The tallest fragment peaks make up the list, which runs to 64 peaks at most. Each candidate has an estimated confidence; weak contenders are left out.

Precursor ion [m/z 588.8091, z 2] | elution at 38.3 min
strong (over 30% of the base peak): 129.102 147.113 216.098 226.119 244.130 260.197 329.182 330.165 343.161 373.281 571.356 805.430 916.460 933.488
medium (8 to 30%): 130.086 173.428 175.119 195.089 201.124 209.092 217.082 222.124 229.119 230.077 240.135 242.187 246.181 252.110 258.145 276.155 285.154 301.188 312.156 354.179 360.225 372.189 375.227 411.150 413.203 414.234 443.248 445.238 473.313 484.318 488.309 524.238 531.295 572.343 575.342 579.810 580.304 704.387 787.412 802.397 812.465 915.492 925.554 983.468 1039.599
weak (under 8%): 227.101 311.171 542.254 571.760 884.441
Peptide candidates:
* DKQTESLVEK | 99%
Modifications: none
Monoisotopic mass: 1175.6034 Da
Error: +0.2 ppm
Intensity explained: 57%
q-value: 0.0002
Organism: Homo sapiens
Measured neutral mass: 1175.604 Da
Fragment assignments:
129.102,y1-H2O
130.086,y1-NH3
147.113,y1
201.124,int(SL)
217.082,int(ES)
226.119,b2-H2O
227.101,b2-NH3
229.119,int(VE)
244.130,b2
258.145,y2-H2O
276.155,y2
312.156,int(ESL-H2O)
330.165,int(ESL)
354.179,b3-H2O
372.189,b3
375.227,y3
488.309,y4
531.295,y9(2+)
575.342,y5
579.810,precursor-H2O(2+)
580.304,precursor-NH3(2+)
704.387,y6
787.412,y7-H2O
802.397,b7
805.430,y7
884.441,b8-NH3
915.492,y8-H2O
916.460,y8-NH3
933.488,y8

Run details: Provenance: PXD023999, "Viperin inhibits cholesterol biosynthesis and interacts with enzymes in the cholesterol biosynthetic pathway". Biological source: Homo sapiens. The study asks how the antiviral protein viperin affects cholesterol biosynthesis and which proteins it binds. FLAG-tagged viperin or empty vector was expressed in HEK293T cells, and anti-FLAG immunoprecipitates were analysed by label-free proteomics in triplicate to define the viperin interactome. Sample conditions: strain: HEK293T; material: cells; genotype: 3x-FLAG-viperin overexpression; treatment: anti-FLAG pull-down; extract: anti-FLAG immunoprecipitation. The protein sample was treated with trypsin for digestion. MS/MS on Orbitrap Fusion, fragmentation by HCD.